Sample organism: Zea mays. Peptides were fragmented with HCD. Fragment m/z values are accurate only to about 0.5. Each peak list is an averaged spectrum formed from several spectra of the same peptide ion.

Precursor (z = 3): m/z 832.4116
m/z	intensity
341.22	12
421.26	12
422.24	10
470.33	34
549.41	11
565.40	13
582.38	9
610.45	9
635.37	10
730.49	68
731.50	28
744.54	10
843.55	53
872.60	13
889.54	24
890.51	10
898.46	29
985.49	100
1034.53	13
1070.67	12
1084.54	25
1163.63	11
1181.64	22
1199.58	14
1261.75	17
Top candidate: ENLGHPLGAYEEDNLIYPHVSK (very likely)
Monoisotopic mass: 2494.2129 Da; Bonds covered: 6 of 21; Residues whose order the peaks leave open: E1-A9, Y10-E11, E12-D13, N14-L15, Y17-P18, H19-K22
Assignments:
341.22	12	unknown
421.26	12	unknown
422.24	10	unknown
470.33	34	y4
549.41	11	y5-H2O
565.40	13	unknown
582.38	9	b11-H2O(2+)
610.45	9	unknown
635.37	10	unknown
730.49	68	y6
731.50	28	y6 iso1
744.54	10	unknown
843.55	53	y7
872.60	13	unknown
889.54	24	b9
890.51	10	b9 iso1
898.46	29	unknown
985.49	100	unknown
1034.53	13	b10-H2O
1070.67	12	y9
1084.54	25	unknown
1163.63	11	b11-H2O
1181.64	22	b11
1199.58	14	unknown
1261.75	17	unknown